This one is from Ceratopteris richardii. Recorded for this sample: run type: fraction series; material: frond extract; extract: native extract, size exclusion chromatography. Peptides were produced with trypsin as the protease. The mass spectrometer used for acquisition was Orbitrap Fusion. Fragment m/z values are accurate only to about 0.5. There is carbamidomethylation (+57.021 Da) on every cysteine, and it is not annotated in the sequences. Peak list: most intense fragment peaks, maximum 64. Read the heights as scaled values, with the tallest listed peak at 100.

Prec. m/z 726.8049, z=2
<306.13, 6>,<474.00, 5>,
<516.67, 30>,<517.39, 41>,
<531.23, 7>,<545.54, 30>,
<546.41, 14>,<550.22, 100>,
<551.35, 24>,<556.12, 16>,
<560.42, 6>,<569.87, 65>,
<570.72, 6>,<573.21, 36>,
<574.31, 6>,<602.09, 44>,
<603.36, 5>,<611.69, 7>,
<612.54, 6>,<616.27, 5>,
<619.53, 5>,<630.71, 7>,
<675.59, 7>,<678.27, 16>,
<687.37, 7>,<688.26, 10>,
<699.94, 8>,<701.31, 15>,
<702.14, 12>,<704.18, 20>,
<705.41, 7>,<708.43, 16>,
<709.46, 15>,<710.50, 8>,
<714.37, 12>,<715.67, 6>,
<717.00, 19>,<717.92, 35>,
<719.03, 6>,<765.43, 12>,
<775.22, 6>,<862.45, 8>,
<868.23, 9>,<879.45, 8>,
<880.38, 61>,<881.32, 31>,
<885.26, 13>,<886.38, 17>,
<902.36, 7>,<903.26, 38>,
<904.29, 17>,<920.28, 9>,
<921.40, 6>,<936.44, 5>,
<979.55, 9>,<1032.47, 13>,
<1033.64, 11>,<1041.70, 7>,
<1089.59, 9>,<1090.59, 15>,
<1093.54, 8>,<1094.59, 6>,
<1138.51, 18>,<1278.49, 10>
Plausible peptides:
* DDENVNSEPFMR, 0.99
Mods: none
Theoretical neutral mass: 1451.5987 Da
Matched intensity: 44%
Bond coverage: 8 of 11
From protein: Ribulose bisphosphate carboxylase large chain (KP509_29G033400, A0A8T2R893)
Precursor neutral mass: 1451.595 Da
Order not shown by the fragments: S7-E8, P9-F10
Matched peaks: 306.13 y(2); 550.22 y(4); 880.38 y(7); 979.55 y(8); 1093.54 y(9); 611.69 y(10)++; 474.00 b(4); 573.21 b(5); 687.37 b(6); 903.26 b(8); 1278.49 b(11); 862.45 y(7)-H2O; 556.12 b(5)-NH3; 885.26 b(8)-H2O; 886.38 b(8)-NH3; 717.92 p-H2O++; 551.35 y(4) M+1; 574.31 b(5) M+1; 881.32 y(7) M+1; 904.29 b(8) M+1; 1094.59 y(9) M+1